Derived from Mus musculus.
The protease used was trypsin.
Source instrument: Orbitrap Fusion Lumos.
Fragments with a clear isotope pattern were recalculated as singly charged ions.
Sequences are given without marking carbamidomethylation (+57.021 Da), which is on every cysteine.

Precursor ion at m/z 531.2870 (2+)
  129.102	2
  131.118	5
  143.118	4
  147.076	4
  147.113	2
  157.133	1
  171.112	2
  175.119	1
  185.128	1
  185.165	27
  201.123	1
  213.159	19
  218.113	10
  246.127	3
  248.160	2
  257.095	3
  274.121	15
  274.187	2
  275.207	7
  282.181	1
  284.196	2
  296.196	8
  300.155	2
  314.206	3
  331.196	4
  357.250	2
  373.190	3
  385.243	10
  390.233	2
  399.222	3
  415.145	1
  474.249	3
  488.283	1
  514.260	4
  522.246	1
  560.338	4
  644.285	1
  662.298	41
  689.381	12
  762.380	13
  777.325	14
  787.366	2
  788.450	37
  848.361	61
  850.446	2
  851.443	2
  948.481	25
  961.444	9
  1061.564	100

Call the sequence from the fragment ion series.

The precursor appears at m/z 531.2870 with charge 2+; its neutral mass is 1060.559 Da.

y-ion series, C-terminus onward, starting at 19.018 (water plus a proton):
y1 147.113: +128.095 = K
y2 275.207: +128.094 = K
y3 390.233: +115.026 = D
y5 560.338: +170.105 = a gap consistent with A + V, or G + L/I
y6 689.381: +129.043 = E
y7 788.450: +99.069 = V
y8 948.481: +160.031 = C(+57.02)
Spacing between the final y ion and MH+: 113.09 = L/I

The b ions, taken from the N-terminus, build up from a proton (1.007):
b2 274.121: +273.114 = a gap consistent with C(+57.02) + L/I, or S + W
b3 373.190: +99.069 = V
b(n) 787.366: +414.176 = a gap (residues unknown)
Gap from the last b ion to MH+ - H2O: 256.19 = maybe K + K

The steps fix LCVE{170.105}DKK, where a mass stands for residues that they leave open. L is written for L/I.

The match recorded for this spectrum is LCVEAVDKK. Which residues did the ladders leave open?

- AV: calculated 170.106, observed 170.105
Total: 1060.559 Da calculated, 1060.559 Da from the precursor.

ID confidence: 0.99
Matched peaks: 129.102 (y1-H2O+), 147.113 (y1+), 246.127 (a2+), 274.121 (b2+), 275.207 (y2+), 300.155 (internal VEA), 373.190 (b3+), 390.233 (y3+), 399.222 (internal VEAV), 560.338 (y5+), 689.381 (y6+), 787.366 (b7+), 788.450 (y7+), 948.481 (y8+), 1061.564 (precursor+)